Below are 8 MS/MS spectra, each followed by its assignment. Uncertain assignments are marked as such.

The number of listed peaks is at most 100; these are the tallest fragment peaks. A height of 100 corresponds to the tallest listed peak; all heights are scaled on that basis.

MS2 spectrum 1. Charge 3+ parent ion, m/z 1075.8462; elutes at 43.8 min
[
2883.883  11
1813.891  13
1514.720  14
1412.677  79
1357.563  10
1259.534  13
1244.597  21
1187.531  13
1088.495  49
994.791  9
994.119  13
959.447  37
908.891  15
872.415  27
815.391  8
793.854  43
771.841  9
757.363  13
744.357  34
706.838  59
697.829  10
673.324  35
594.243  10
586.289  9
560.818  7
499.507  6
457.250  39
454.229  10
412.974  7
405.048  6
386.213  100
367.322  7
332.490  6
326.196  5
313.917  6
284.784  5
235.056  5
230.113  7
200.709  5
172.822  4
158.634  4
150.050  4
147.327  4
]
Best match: LLPPNSFEGAEEEAVQTPAGVESGAASEAPGGR via the M+1 peak
Match probability: 0.85
Other candidates: something unlisted (confidence 0.15)
Annotation: {"y4+": 386.21, "y5+": 457.25, "y6+": 586.29, "y7+": 673.32, "y8+": 744.36, "y9+": 815.39, "y10+": 872.42, "y11+": 959.45, "y12+": 1088.50, "y14+": 1244.60, "y16+": 1412.68, "y16++": 706.84, "y17++": 757.36, "y16-H2O++": 697.83, "internal QT": 230.11, "internal PAGVE": 454.23}

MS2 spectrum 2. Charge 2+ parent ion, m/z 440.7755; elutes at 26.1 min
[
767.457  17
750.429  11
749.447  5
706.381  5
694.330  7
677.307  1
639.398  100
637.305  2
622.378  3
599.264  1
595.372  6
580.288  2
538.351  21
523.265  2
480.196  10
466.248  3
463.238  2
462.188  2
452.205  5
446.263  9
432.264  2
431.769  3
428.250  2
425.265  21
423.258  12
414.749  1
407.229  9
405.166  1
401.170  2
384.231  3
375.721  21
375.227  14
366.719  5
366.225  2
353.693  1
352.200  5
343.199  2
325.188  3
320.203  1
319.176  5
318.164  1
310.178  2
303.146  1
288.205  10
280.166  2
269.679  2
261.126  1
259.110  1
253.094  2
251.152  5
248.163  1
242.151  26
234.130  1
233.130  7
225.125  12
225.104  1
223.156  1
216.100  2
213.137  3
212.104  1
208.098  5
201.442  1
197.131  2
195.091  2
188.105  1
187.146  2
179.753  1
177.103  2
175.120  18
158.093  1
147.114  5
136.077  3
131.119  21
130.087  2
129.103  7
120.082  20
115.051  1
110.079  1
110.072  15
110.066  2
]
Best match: LQTLHLR
Match probability: 0.99
Annotation: {"y1+": 175.12, "y2+": 288.21, "y3+": 425.27, "y4+": 538.35, "y4++": 269.68, "y5+": 639.40, "y5++": 320.20, "y6+": 767.46, "y6++": 384.23, "b2+": 242.15, "b3+": 343.20, "y1-NH3+": 158.09, "y6-H2O+": 749.45, "y6-NH3+": 750.43, "y6-H2O++": 375.23, "y6-NH3++": 375.72, "b2-NH3+": 225.13, "b3-H2O+": 325.19, "p-H2O++": 431.77, "p-NH3++": 432.26, "internal LH-CO": 223.16, "internal LH": 251.15, "internal TLH": 352.20, "imm(H)": 110.07}

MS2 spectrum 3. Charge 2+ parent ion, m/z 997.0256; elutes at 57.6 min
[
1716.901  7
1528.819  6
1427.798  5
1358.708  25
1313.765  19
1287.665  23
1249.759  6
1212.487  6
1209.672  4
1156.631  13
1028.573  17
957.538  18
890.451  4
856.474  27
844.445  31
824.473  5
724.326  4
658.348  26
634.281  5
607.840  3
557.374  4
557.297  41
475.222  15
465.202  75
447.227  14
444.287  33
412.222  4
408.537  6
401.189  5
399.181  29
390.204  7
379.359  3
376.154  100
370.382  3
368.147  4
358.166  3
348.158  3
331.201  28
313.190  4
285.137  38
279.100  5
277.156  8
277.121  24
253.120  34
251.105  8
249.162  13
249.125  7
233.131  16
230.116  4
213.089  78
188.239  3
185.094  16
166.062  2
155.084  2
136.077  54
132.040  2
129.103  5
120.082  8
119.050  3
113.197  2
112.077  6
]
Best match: IYSTGLAMQALSVTPEPSK
Match probability: 0.99
Annotation: {"y3+": 331.20, "y5+": 557.30, "y6+": 658.35, "y8+": 844.45, "y9+": 957.54, "y10+": 1028.57, "y11+": 1156.63, "y12+": 1287.67, "y13+": 1358.71, "y15+": 1528.82, "y17+": 1716.90, "b2+": 277.16, "y1-H2O+": 129.10, "y3-H2O+": 313.19, "b4-H2O+": 447.23, "a2+": 249.16, "imm(Y)": 136.08}

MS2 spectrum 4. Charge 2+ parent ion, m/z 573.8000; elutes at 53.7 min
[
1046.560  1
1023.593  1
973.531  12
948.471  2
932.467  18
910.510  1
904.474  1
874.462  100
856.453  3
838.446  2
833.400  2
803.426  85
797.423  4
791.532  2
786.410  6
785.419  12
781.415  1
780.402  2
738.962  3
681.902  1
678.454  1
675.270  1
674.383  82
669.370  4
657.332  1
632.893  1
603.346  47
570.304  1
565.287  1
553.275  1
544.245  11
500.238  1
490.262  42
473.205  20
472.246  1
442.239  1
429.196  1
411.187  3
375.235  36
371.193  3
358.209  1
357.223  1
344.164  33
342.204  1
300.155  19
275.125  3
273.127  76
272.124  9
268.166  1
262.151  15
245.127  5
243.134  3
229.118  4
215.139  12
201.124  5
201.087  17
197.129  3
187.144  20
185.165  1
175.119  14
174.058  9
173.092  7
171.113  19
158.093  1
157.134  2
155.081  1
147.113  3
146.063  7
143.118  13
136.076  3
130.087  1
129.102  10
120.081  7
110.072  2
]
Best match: [+42.0106]-MVAEALDISR
Match probability: 0.90
Annotation: {"y1+": 175.12, "y2+": 262.15, "y3+": 375.24, "y4+": 490.26, "y5+": 603.35, "y6+": 674.38, "y7+": 803.43, "y8+": 874.46, "y9+": 973.53, "b1+": 174.06, "b2+": 273.13, "b3+": 344.16, "b4+": 473.21, "b5+": 544.25, "b6+": 657.33, "y1-NH3+": 158.09, "y2-NH3+": 245.13, "y3-H2O+": 357.22, "y3-NH3+": 358.21, "y7-H2O+": 785.42, "y8-H2O+": 856.45, "a1+": 146.06, "p-NH3++": 565.29, "internal VA-CO": 143.12, "internal VA": 171.11, "internal AE-CO": 173.09, "internal AE": 201.09, "internal IS": 201.12, "internal LD": 229.12, "internal AEA": 272.12, "internal VAE": 300.16, "internal LDI": 342.20, "internal VAEA": 371.19, "internal EALD": 429.20}

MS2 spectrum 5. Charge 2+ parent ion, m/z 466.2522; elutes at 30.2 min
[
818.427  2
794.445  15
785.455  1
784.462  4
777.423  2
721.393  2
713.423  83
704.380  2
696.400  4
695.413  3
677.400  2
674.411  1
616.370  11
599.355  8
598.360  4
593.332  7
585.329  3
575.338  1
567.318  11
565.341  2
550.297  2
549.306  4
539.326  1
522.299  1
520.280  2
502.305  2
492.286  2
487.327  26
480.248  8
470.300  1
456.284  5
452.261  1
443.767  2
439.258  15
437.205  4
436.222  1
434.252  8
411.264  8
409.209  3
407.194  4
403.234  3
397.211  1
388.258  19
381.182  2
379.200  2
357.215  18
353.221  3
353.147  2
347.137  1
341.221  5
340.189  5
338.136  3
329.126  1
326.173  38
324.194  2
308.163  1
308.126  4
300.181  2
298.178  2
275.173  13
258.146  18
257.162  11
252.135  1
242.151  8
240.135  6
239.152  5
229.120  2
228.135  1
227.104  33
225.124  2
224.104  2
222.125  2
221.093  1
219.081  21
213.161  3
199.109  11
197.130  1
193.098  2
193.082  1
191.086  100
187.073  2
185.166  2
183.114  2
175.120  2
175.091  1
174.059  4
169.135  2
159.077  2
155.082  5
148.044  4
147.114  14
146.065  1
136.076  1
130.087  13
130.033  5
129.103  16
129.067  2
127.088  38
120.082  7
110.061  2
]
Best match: M[+15.9949]APEVLQK
Match probability: 0.99
Annotation: {"y1+": 147.11, "y2+": 275.17, "y3+": 388.26, "y4+": 487.33, "y5+": 616.37, "y6+": 713.42, "y6++": 357.22, "y7+": 784.46, "b2+": 219.08, "y1-H2O+": 129.10, "y1-NH3+": 130.09, "y2-H2O+": 257.16, "y2-NH3+": 258.15, "y4-NH3+": 470.30, "y5-H2O+": 598.36, "y6-H2O+": 695.41, "y6-NH3+": 696.40, "b2-CH4SO+": 155.08, "b3-CH4SO+": 252.14, "b4-CH4SO+": 381.18, "b5-CH4SO+": 480.25, "b6-CH4SO+": 593.33, "b7-CH4SO+": 721.39, "a2+": 191.09, "p-CH4SO++": 434.25, "internal VL-CO": 185.17, "internal PE-CO": 199.11, "internal VL": 213.16, "internal PE": 227.10, "internal EV": 229.12, "internal LQ": 242.15, "internal PEV-H2O": 308.16, "internal PEV": 326.17, "internal VLQ": 341.22, "internal APEV": 397.21, "internal PEVL": 439.26, "internal PEVLQ": 567.32}

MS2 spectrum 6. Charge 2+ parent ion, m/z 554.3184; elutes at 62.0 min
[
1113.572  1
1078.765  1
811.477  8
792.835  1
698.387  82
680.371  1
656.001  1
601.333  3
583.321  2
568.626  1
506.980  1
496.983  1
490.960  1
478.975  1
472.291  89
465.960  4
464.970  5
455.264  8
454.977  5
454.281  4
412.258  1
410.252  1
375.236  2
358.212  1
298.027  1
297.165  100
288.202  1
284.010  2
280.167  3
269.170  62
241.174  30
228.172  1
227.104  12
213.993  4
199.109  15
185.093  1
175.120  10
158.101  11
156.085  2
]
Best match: [+43.0058]-RPLPQQGLR
Match probability: 0.80
Other candidates: something unlisted (confidence 0.20)
Annotation: {"y1+": 175.12, "y2+": 288.20, "y5+": 601.33, "y6+": 698.39, "y7+": 811.48, "b2+": 297.17, "b3+": 410.25, "a2+": 269.17}

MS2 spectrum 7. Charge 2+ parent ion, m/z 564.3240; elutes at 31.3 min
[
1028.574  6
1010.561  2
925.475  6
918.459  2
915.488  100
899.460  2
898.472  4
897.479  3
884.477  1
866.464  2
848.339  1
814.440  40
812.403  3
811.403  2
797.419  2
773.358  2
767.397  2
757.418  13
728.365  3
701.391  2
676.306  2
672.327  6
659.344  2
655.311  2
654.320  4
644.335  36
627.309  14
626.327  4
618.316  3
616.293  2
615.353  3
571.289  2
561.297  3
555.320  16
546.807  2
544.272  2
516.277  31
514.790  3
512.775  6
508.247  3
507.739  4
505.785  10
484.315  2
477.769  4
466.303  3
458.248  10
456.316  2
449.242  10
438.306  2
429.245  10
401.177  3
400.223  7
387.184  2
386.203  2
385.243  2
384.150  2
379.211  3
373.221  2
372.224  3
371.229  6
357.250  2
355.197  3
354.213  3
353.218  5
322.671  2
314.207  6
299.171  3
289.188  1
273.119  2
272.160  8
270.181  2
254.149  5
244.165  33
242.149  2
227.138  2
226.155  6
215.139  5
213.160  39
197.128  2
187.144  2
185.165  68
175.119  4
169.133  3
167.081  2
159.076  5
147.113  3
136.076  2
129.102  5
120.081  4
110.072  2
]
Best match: VLTGLQSGQPK
Match probability: 0.99
Annotation: {"y1+": 147.11, "y2+": 244.17, "y3+": 372.22, "y4+": 429.25, "y5+": 516.28, "y6+": 644.34, "y6++": 322.67, "y7+": 757.42, "y7++": 379.21, "y8+": 814.44, "y9+": 915.49, "y9++": 458.25, "y10+": 1028.57, "y10++": 514.79, "b2+": 213.16, "b3+": 314.21, "b4+": 371.23, "b5+": 484.32, "b9+": 884.48, "y1-H2O+": 129.10, "y2-H2O+": 226.16, "y2-NH3+": 227.14, "y3-H2O+": 354.21, "y3-NH3+": 355.20, "y6-H2O+": 626.33, "y6-NH3+": 627.31, "y8-NH3+": 797.42, "y9-H2O+": 897.48, "y9-H2O++": 449.24, "y10-H2O+": 1010.56, "y10-H2O++": 505.79, "b4-H2O+": 353.22, "b5-H2O+": 466.30, "b9-H2O+": 866.46, "a2+": 185.17, "a5+": 456.32, "p-H2O++": 555.32, "internal TG": 159.08, "internal LT-CO": 187.14, "internal LT-H2O": 197.13, "internal LT": 215.14, "internal LQ": 242.15, "internal LTG-H2O": 254.15, "internal LTG": 272.16, "internal QSG": 273.12, "internal GLQ": 299.17, "internal LTGL": 385.24, "internal GLQS": 386.20, "internal QSGQ": 401.18}

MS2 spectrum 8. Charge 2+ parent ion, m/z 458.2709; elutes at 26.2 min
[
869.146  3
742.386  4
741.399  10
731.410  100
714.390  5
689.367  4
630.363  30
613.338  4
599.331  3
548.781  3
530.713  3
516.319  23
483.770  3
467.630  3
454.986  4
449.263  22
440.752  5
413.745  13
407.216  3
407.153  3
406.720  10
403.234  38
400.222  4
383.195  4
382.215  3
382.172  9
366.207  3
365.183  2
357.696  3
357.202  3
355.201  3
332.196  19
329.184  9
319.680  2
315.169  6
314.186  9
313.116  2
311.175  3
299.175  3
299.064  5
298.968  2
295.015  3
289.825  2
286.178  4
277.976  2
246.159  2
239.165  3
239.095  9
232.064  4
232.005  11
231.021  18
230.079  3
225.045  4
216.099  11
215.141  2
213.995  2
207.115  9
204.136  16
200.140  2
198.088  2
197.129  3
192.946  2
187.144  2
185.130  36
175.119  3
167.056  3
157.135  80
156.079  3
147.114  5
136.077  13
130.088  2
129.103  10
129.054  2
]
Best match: ALTNLAQGK
Match probability: 0.99
Annotation: {"y1+": 147.11, "y2+": 204.14, "y3+": 332.20, "y4+": 403.23, "y5+": 516.32, "y6+": 630.36, "y7+": 731.41, "y7++": 366.21, "b2+": 185.13, "b3+": 286.18, "b4+": 400.22, "y1-H2O+": 129.10, "y1-NH3+": 130.09, "y3-H2O+": 314.19, "y3-NH3+": 315.17, "y6-NH3+": 613.34, "y7-NH3+": 714.39, "y7-H2O++": 357.20, "y7-NH3++": 357.70, "y8-H2O++": 413.75, "b4-H2O+": 382.22, "b4-NH3+": 383.20, "a2+": 157.14, "p-H2O++": 449.26, "internal LT-CO": 187.14, "internal LT-H2O": 197.13, "internal TN-H2O": 198.09, "internal LT": 215.14, "internal TN": 216.10, "internal NLA": 299.18, "internal LTN-H2O": 311.18, "internal LTN": 329.18}

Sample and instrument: Species of origin: Homo sapiens. Fragmentation: HCD.